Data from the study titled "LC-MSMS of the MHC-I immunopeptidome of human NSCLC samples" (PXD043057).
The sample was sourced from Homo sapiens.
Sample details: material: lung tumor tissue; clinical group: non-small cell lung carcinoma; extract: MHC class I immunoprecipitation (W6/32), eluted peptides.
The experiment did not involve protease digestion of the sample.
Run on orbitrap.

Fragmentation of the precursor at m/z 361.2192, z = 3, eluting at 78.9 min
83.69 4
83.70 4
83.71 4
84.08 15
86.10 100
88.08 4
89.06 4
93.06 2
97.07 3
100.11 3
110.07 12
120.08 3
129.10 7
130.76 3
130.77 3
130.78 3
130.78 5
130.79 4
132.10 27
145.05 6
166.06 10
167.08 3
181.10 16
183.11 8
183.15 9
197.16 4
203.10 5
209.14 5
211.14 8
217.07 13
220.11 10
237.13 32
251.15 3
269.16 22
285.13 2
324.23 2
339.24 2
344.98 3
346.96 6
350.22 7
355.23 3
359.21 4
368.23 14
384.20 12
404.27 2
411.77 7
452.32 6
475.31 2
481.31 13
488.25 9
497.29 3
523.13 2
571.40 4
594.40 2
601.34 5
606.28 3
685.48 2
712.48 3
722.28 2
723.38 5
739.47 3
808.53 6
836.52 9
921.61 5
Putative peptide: KVMELLVHL - 0.99
Intensity explained: 54%
Bond coverage: 6 of 8
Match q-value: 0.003
Species: Homo sapiens
Residues whose order the peaks leave open: K1-M3
Annotation:
m/z 84.08: imm(K-NH3)
m/z 86.10: imm(L/I)
m/z 110.07: imm(H)
m/z 132.10: y1
m/z 209.14: int(VH-CO)
m/z 211.14: b2-NH3
m/z 237.13: int(VH)
m/z 251.15: y2-H2O
m/z 269.16: y2
m/z 350.22: y3-H2O
m/z 359.21: b3
m/z 368.23: y3
m/z 481.31: y4
m/z 488.25: b4
m/z 594.40: y5
m/z 601.34: b5